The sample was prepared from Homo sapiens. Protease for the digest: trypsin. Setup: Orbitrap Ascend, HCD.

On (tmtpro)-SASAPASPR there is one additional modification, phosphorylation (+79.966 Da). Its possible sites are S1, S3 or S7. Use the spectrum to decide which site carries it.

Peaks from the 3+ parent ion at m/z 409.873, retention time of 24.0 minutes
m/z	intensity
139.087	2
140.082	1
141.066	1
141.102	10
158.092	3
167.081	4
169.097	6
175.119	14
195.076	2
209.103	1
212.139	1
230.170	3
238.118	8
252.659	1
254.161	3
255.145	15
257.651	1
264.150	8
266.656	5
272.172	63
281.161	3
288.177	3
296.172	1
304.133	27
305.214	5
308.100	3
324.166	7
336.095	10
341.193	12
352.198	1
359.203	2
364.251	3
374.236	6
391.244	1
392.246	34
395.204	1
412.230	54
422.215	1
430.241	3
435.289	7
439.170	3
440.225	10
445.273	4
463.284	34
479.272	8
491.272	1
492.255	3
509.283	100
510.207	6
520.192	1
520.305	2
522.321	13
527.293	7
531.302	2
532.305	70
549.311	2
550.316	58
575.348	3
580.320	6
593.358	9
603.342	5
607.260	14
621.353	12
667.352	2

The signal assigned to y5²⁺ at 304.133, b3 at 550.316 and y5 at 607.260 is compatible with S7 and not with S3. The assignment to S7 agrees with b1 at 392.246, b2 at 463.284 and b3 at 550.316, while the assignment to S1 does not. site: S7 | peptide: (tmtpro)-SASAPAS(ph)PR.

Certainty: almost certain
Fragment matches:
  509.283 y5-H3PO4
  532.305 b3-H2O
  272.172 y2
  550.316 b3
  412.230 y4-H3PO4
  392.246 b1
  463.284 b2
  304.133 y5²⁺
  255.145 y2-NH3
  607.260 y5
  175.119 y1
  522.321 a3
  341.193 y3-H3PO4
  621.353 b4
  141.102 internal AP-CO
  336.095 internal PAS(ph)
  593.358 a4
  435.289 a2
  169.097 internal AP
  510.207 y4
  580.320 y6-H3PO4
  603.342 b4-H2O
  305.214 whole tag
  445.273 b2-H2O
  439.170 y3
  158.092 y1-NH3
  364.251 a1
  254.161 y2-H2O
  667.352 y7-H3PO4